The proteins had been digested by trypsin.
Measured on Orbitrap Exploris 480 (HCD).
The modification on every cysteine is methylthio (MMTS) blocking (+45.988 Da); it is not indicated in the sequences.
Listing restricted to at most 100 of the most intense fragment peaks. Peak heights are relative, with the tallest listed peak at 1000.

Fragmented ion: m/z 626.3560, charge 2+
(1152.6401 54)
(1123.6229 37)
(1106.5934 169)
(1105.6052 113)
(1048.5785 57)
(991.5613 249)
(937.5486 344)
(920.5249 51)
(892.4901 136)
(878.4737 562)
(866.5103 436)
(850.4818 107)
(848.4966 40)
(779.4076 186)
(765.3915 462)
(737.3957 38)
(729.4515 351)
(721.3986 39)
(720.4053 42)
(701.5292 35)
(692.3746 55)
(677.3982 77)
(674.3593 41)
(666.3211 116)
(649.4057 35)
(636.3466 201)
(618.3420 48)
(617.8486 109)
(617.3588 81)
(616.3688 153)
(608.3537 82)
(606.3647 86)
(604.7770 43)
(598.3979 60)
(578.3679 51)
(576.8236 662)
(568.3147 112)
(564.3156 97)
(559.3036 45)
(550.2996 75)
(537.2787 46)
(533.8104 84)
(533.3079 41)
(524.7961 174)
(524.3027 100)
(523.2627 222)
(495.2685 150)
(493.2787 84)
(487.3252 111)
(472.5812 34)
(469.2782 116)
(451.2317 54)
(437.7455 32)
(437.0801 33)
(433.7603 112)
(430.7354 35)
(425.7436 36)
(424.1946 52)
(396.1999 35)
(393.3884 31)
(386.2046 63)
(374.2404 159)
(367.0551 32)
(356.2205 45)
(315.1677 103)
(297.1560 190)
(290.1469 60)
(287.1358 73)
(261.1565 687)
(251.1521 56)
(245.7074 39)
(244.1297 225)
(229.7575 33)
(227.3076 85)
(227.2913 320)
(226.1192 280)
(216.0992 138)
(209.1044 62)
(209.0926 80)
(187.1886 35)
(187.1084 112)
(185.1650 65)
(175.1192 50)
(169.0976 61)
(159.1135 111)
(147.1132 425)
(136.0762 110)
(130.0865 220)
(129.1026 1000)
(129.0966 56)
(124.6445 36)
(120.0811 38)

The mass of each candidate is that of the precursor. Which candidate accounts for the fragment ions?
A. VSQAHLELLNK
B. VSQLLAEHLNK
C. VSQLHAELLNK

Which one? A, VSQAHLELLNK.

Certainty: near certain, 99%
Fragment annotation: 129.1026 -> y1-H2O, 261.1565 -> y2, 576.8236 -> y10(2+), 878.4737 -> b8, 765.3915 -> b7, 866.5103 -> y7, 147.1132 -> y1, 729.4515 -> y6, 937.5486 -> y8, 991.5613 -> b9, 244.1297 -> y2-NH3, 523.2627 -> b5, 130.0865 -> y1-NH3, 636.3466 -> b6, 297.1560 -> b3-H2O, 524.7961 -> y9-NH3(2+), 374.2404 -> y3, 616.3688 -> y5, 495.2685 -> a5, 216.0992 -> int SQ, 469.2782 -> y8(2+), 1105.6052 -> b10, 433.7603 -> y7(2+), 568.3147 -> y10-NH3(2+), 187.1084 -> b2, 487.3252 -> y4, 159.1135 -> a2, 617.8486 -> prec-NH3(2+), 850.4818 -> a8, 315.1677 -> b3, 524.3027 -> y9-H2O(2+), 493.2787 -> int HLEL, 608.3537 -> a6, 617.3588 -> prec-H2O(2+), 287.1358 -> int SQA, 386.2046 -> b4, 209.1044 -> int AH, 169.0976 -> b2-H2O, 1048.5785 -> y9-NH3, 251.1521 -> int HL, 451.2317 -> int AHLE, 1152.6401 -> y10, 424.1946 -> int SQAH, 920.5249 -> y8-NH3, 618.3420 -> b6-H2O, 356.2205 -> y6-H2O(2+), 533.3079 -> y9(2+), 848.4966 -> y7-H2O, 737.3957 -> a7, 430.7354 -> b8-H2O(2+)